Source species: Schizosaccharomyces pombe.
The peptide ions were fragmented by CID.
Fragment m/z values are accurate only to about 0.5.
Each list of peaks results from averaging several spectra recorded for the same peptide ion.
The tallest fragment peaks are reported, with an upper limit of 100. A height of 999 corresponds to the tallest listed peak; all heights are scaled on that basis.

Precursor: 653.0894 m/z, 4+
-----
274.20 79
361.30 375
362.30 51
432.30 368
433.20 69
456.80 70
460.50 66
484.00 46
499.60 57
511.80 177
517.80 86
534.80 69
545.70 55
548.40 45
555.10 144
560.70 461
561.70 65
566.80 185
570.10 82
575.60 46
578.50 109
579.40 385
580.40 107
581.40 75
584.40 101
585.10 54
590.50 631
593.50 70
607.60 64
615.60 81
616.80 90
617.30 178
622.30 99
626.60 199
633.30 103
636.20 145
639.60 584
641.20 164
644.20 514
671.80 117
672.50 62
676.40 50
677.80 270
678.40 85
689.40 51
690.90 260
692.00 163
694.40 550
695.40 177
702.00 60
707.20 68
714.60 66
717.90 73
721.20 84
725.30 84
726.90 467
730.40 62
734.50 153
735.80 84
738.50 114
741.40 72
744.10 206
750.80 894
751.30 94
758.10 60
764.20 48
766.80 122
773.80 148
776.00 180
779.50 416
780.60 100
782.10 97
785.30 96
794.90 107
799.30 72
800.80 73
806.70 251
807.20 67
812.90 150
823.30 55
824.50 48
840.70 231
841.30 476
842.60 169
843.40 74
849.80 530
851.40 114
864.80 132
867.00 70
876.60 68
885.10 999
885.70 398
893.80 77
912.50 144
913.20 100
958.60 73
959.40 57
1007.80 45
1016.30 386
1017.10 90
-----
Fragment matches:
| m/z | ion |
|---|---|
| 274.20 | y2+ |
| 361.30 | y3+ |
| 362.30 | y3+ 13C |
| 432.30 | y4+ |
| 456.80 | y8++ |
| 548.40 | b5+ |
| 570.10 | b11++ |
| 579.40 | y5+ |
| 580.40 | y5+ 13C |
| 590.50 | b17+++ |
| 626.60 | b12++ |
| 639.60 | b18+++ |
| 676.40 | y6-H2O+ |
| 690.90 | b13++ |
| 694.40 | y6+ |
| 695.40 | y6+ 13C |
| 726.90 | b20+++ |
| 734.50 | b14++ |
| 750.80 | b21+++ |
| 776.00 | b15-H2O++ |
| 779.50 | b22+++ |
| 785.30 | b15++ |
| 841.30 | y7+ |
| 849.80 | b16++ |
| 885.10 | b17++ |
| 912.50 | y8+ |
| 958.60 | b18++ |
| 1016.30 | b19++ |
Interpretation: LAHEPLVAHVAIESTEAFDFASVR
Match probability: 99%
Explained intensity: 52%
Backbone bonds with an ion: 13 of 23
Species: Schizosaccharomyces pombe